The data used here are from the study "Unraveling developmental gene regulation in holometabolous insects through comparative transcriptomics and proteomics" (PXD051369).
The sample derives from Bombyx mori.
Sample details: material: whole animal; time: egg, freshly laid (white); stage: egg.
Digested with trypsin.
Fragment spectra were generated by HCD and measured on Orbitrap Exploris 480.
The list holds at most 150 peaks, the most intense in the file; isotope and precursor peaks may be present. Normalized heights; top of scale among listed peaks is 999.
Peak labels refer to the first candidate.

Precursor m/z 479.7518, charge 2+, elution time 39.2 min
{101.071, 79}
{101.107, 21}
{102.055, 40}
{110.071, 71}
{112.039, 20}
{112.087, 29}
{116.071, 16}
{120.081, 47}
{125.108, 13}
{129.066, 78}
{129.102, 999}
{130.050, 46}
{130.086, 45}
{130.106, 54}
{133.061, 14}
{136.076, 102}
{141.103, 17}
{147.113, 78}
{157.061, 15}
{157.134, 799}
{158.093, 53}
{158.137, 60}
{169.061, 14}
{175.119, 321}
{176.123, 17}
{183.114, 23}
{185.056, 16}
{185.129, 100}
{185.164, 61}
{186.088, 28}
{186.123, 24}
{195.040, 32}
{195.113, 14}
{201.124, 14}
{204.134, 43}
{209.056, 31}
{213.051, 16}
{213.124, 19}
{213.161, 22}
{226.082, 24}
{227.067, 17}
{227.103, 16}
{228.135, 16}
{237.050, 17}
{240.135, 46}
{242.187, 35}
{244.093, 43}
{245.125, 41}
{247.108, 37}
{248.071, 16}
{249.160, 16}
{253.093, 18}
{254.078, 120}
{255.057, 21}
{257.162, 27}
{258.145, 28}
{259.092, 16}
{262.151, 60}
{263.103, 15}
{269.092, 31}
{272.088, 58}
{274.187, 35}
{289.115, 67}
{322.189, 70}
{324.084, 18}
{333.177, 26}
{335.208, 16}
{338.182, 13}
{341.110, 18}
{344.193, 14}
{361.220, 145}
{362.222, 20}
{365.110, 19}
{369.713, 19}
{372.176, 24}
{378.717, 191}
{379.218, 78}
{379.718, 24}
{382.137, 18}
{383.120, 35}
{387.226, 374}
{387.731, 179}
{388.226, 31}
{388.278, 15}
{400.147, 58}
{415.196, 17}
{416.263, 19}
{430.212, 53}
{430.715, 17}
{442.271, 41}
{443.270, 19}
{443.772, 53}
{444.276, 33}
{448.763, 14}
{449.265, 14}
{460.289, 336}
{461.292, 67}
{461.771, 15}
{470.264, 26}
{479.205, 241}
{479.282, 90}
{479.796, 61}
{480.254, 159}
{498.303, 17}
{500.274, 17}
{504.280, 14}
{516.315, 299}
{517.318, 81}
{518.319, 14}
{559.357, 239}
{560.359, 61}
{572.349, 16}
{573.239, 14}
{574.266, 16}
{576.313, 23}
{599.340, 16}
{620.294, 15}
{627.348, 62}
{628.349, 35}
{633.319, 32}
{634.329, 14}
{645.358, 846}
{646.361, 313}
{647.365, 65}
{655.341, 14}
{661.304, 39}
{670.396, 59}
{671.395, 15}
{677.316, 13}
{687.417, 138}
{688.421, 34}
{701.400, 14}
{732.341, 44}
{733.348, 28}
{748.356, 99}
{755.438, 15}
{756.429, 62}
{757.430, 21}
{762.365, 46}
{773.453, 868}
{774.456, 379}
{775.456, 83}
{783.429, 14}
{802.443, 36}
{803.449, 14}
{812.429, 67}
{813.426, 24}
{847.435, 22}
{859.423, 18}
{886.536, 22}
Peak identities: 175.119 -> y1 +R, 262.151 -> y2 +S, 361.220 -> y3 +V, 460.289 -> y4 +V, 559.357 -> y5 +V, 687.417 -> y6 +Q, 802.443 -> y7 +D, 157.061 -> b1 +[Acetyl]-N, 272.088 -> b2 +D, 400.147 -> b3 +Q, 158.093 -> y1-NH3, 245.125 -> y2-NH3, 344.193 -> y3-NH3, 335.208 -> y6-H2O^2, 254.078 -> b2-H2O, 382.137 -> b3-H2O, 383.120 -> b3-NH3, 129.066 -> a1, 244.093 -> a2, 101.071 -> imm. Q, 112.087 -> imm. R-NH3, 176.123 -> y1+i, 362.222 -> y3+i, 461.292 -> y4+i, 560.359 -> y5+i, 688.421 -> y6+i, 803.449 -> y7+i
Rank 1: [Acetyl]-NDQVVVSR, moderate